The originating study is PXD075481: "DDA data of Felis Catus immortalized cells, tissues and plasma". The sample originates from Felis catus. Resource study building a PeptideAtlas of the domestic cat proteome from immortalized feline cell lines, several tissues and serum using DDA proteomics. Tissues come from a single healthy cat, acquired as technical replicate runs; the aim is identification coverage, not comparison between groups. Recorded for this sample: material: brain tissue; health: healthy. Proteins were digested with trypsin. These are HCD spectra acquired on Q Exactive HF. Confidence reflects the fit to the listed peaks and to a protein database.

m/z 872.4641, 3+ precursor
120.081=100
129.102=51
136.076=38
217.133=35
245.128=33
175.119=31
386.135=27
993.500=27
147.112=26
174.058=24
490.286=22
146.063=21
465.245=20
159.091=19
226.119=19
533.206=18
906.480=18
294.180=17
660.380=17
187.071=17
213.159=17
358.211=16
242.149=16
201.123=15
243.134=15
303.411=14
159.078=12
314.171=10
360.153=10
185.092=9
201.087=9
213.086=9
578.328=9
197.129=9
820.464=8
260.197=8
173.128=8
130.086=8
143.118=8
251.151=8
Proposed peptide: [Acetyl]-MDPFLVLLHSVSAGLSSSELTELK
Reliability: 0.90
PTMs: acetylation on the N-terminus
Calculated mass: 2614.3564 Da
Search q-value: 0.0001
Protein match: FAS-associated death domain protein (FADD, A0ABI8AEH9)
Taxon: Felis catus
Neutral mass: 2614.370 Da
Stretches of unproven order: D2-P3, L5-L15, S17-L20, T21-E22
Identified fragments: y1 (147.112) | y2 (260.197) | y4 (490.286) | y8 (906.480) | y9 (993.500) | b1 (174.058) | b3 (386.135) | b4 (533.206) | y1-18 (129.102) | y1-17 (130.086) | a1 (146.063) | internal AGL (242.149) | internal PFL (358.211) | internal DPF (360.153) | F immonium (120.081)